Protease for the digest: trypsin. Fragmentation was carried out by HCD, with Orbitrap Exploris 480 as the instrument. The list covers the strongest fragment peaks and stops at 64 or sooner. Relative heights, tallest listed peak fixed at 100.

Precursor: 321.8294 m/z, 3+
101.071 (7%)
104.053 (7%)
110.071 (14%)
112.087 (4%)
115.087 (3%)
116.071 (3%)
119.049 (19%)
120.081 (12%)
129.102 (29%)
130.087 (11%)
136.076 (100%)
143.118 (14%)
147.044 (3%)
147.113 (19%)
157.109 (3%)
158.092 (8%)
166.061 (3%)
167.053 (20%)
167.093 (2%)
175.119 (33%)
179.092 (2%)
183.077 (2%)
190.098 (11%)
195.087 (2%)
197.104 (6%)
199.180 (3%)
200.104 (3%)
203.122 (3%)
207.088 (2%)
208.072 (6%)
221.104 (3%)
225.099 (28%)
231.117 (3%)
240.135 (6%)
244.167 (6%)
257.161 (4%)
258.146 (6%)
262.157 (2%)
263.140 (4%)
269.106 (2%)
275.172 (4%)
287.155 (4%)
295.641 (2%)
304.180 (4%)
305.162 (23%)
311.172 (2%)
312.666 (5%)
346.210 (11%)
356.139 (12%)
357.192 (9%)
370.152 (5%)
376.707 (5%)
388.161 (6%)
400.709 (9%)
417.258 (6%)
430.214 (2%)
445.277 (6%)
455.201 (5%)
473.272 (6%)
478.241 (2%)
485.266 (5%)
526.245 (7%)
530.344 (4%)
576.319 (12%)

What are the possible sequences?
YSHMVAQK
Conf.: secure, 99%
Not ruled out: none found

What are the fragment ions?
136.076: imm Y, 129.102: y1-H2O, 147.113: y1, 110.071: imm H, 576.319: y5, 356.139: SHM internal, 130.087: y1-NH3, 346.210: y3, 400.709: y7++, 357.192: y6++, 101.071: imm Q, 104.053: imm M, 445.277: y4, 258.146: y2-NH3, 388.161: b3, 370.152: b3-H2O, 275.172: y2, 257.161: y2-H2O, 430.214: MVAQ internal